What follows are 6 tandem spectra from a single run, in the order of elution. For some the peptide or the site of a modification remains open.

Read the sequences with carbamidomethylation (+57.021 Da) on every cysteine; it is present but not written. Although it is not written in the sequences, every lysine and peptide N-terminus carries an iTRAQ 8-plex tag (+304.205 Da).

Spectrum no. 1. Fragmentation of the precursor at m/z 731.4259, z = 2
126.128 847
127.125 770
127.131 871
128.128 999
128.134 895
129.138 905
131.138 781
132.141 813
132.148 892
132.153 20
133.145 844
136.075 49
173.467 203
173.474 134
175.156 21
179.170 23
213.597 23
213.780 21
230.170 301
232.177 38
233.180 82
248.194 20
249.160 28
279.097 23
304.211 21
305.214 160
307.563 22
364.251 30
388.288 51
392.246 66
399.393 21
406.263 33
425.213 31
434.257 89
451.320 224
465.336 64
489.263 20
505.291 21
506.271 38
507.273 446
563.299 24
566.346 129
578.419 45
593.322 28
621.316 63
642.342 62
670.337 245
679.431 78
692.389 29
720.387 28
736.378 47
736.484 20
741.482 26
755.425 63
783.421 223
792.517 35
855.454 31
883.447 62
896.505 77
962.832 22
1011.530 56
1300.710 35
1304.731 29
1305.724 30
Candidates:
#1 SDYLIDK: probable
Labelled peaks: 136.075 imm. Y | 305.214 tag ion | 364.251 a1 | 392.246 b1 | 451.320 y1 | 489.263 b2-18 | 507.273 b2 | 566.346 y2 | 642.342 a3 | 670.337 b3 | 679.431 y3 | 755.425 a4 | 783.421 b4 | 792.517 y4 | 896.505 b5 | 1011.530 b6

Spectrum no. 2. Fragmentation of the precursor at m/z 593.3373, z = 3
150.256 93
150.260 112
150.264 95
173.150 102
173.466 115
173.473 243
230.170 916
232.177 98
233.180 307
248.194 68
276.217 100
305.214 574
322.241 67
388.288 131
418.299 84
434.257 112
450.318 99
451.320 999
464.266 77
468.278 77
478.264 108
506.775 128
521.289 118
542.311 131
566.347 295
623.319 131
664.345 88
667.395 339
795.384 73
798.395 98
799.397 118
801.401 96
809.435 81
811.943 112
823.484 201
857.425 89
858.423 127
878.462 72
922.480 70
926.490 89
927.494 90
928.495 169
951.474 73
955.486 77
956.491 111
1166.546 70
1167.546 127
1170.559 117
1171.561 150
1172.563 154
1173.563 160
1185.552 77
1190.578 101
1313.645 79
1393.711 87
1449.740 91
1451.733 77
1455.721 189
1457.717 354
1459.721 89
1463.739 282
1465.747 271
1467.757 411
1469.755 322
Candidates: unidentified

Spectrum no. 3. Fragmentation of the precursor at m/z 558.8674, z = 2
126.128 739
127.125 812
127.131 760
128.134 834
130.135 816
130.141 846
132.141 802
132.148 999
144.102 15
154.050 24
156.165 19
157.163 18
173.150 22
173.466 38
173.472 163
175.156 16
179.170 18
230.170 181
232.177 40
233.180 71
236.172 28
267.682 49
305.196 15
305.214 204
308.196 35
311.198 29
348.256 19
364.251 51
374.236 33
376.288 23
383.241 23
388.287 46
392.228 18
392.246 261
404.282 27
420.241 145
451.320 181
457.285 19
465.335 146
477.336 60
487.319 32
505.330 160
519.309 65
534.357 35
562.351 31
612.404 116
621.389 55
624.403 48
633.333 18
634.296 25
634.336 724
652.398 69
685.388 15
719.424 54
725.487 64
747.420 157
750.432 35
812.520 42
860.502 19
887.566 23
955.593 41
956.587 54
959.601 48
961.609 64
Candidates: none found

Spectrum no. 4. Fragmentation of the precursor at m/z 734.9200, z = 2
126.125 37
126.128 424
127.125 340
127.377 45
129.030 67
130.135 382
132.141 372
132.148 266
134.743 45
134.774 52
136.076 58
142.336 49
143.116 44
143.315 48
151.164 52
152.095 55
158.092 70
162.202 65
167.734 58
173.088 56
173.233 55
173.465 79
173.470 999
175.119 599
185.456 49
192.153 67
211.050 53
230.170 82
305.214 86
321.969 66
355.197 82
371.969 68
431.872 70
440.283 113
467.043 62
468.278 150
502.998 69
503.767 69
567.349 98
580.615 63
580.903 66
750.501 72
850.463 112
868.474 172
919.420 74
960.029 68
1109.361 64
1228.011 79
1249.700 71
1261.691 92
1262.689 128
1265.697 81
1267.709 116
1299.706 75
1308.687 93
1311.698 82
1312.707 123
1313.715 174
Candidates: no confident match

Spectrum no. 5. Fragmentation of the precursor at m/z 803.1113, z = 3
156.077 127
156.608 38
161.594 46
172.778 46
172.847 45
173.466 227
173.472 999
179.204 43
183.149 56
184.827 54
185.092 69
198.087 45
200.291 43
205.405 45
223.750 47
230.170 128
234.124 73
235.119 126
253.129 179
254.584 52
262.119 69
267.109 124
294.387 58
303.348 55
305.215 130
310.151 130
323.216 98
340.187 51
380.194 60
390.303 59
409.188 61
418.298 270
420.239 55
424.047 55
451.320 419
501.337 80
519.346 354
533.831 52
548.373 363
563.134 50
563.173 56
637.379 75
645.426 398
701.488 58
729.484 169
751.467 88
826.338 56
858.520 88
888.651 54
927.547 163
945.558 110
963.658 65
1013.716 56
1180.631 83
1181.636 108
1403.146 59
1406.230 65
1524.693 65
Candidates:
#1 ITPIESFFNFFDPPK: probable
Labelled peaks: 305.215 tag ion | 323.216 y3^2+ | 340.187 int. PIE | 390.303 a1 | 409.188 int. FFN | 418.298 b1 | 451.320 y1 | 501.337 b2-18 | 519.346 b2 | 548.373 y2 | 645.426 y3 | 701.488 a4 | 729.484 b4 | 858.520 b5 | 927.547 b6-18 | 945.558 b6

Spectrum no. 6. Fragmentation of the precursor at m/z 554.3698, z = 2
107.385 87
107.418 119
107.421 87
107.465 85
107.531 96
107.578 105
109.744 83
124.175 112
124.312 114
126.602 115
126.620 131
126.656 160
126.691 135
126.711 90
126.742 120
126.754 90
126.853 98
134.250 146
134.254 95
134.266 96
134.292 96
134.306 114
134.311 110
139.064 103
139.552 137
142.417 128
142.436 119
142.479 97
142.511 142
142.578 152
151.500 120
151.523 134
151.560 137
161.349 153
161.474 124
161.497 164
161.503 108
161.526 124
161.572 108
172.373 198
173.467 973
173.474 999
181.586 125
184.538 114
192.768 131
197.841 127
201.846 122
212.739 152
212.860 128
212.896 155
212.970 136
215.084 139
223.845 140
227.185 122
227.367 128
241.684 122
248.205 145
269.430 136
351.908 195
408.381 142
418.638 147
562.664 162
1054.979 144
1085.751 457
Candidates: not identified

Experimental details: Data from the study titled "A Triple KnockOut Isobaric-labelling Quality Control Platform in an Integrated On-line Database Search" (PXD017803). Source species: Saccharomyces cerevisiae. The enzyme used for digestion was trypsin. Fragmentation: HCD.